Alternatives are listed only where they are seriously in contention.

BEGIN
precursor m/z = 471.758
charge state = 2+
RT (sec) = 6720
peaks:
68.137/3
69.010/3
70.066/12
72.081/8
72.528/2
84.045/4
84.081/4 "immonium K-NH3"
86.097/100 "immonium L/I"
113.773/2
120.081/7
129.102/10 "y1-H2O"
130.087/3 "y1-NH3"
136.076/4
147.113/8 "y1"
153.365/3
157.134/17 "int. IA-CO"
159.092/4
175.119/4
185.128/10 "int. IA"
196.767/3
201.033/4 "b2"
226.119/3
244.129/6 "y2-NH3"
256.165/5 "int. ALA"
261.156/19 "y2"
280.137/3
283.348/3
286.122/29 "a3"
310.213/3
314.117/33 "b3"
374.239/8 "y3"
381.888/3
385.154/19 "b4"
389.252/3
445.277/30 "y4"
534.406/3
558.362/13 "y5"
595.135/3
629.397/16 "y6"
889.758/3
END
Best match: C(+39.99)GIALALNK
Reliability: moderate, 75%

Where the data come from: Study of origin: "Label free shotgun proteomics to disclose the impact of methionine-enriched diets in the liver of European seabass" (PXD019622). The specimen is from Dicentrarchus labrax. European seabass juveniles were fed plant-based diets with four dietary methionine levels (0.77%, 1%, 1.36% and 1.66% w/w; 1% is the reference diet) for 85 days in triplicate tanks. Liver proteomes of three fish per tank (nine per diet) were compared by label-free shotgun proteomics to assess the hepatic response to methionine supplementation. Sample conditions: material: liver; time: 85 days of feeding. Proteolysis: trypsin. Spectrometer: Q Exactive.